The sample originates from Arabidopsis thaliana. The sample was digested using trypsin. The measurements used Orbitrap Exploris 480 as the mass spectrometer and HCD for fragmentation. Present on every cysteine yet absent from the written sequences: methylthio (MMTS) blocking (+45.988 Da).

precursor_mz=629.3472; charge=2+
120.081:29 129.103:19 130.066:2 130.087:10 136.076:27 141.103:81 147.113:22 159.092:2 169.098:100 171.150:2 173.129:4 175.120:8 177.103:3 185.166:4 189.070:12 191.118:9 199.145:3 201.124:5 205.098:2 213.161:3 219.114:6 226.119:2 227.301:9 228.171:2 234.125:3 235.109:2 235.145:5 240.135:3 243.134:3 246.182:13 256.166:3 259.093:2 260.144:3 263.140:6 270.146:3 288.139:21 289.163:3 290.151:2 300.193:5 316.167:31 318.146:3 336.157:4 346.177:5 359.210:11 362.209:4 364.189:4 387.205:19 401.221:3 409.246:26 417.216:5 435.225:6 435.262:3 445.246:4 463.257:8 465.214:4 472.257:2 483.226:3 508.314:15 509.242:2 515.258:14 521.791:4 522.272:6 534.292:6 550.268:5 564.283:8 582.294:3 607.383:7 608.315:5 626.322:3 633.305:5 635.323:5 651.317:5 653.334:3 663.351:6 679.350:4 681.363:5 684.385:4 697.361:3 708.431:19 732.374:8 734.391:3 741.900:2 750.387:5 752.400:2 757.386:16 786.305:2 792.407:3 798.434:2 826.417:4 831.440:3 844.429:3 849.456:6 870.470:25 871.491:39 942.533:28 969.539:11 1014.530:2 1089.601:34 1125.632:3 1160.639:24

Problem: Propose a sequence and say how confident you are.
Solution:
1. PAFAYTVVYVK, probability 99%

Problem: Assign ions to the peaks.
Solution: 169.098 b2+ | 141.103 a2+ | 871.491 y7+ | 1089.601 y9+ | 316.167 b3+ | 120.081 imm F | 942.533 y8+ | 136.076 imm Y | 409.246 y3+ | 1160.639 y10+ | 147.113 y1+ | 129.103 y1-H2O+ | 708.431 y6+ | 387.205 b4+ | 508.314 y4+ | 246.182 y2+ | 359.210 a4+ | 130.087 y1-NH3+ | 191.118 int. AF-CO | 732.374 b7-H2O+ | 463.257 y8-NH3++ | 607.383 y5+ | 435.225 int. AYTV | 219.114 int. AF | 263.140 int. VY | 849.456 b8+ | 522.272 a5+ | 633.305 b6-H2O+ | 346.177 int. YTV-H2O | 750.387 b7+ | 235.145 int. VY-CO | 300.193 int. TVV | 550.268 b5+ | 201.124 int. TV | 651.317 b6+ | 364.189 int. YTV | 362.209 int. VVY | 173.129 int. TV-CO | 336.157 int. AYT | 831.440 b8-H2O+ | 318.146 int. AYT-H2O | 483.226 int. FAYT | 199.145 int. VV | 228.171 y2-H2O+ | 290.151 int. AFA | 235.109 int. AY | 171.150 int. VV-CO

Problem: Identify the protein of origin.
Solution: non-specific serine/threonine protein kinase (AT9943_LOCUS602, A0A7G2DRX0), residues 8 to 18 (not unique: other genes encoding it, 1).

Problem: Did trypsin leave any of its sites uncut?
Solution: There are none.

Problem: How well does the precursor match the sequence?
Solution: -0.5 ppm, based on a calculated m/z of 629.3475.